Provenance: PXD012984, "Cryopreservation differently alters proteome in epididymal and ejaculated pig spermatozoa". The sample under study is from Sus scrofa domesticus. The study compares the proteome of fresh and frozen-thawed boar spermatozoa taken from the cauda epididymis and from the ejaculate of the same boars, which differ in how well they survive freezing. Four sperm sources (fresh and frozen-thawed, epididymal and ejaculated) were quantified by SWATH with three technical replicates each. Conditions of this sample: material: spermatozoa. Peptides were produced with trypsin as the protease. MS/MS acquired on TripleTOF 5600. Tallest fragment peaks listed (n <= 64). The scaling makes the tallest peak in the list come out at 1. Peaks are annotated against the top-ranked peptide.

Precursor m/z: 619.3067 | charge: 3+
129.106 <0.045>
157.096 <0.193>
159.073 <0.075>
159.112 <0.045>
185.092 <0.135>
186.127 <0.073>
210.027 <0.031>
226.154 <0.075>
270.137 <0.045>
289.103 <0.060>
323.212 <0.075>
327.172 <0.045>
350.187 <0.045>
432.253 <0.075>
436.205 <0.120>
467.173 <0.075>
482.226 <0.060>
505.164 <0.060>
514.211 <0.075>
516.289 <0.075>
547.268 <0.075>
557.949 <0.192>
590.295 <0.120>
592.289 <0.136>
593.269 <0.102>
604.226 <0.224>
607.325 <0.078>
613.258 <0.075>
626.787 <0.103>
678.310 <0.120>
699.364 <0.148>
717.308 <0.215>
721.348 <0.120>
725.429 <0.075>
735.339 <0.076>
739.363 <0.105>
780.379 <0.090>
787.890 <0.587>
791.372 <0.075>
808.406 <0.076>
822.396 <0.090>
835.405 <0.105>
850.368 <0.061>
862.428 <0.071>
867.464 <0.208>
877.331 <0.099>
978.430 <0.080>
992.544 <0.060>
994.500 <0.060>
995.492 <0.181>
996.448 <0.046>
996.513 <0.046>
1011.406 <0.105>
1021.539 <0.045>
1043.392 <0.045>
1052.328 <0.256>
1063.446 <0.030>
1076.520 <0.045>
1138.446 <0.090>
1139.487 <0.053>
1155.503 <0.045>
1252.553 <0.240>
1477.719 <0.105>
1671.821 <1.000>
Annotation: 157.096 = a2 | 185.092 = b2 | 557.949 = y15+++ | 590.295 = y16+++ | 626.787 = y11++ | 739.363 = y13++ | 780.379 = y6 | 787.890 = y14++ | 995.492 = y9 | 1076.520 = b11 | 1155.503 = y10 | 1252.553 = y11 | 1477.719 = y13 | 1671.821 = y15
Hits:
* SPPPPKPC[Carbamidomethyl]SGAVEETFR 0.90
Modified residues: carbamidomethylation on C8 | Calculated monoisotopic mass: 1854.8934 Da | Error: +2.6 ppm | Intensity explained: 42% | Backbone bonds with an ion: 8 of 16 | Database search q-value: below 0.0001 | Order taken from the database: P5-K6, S9-A11, V12-R17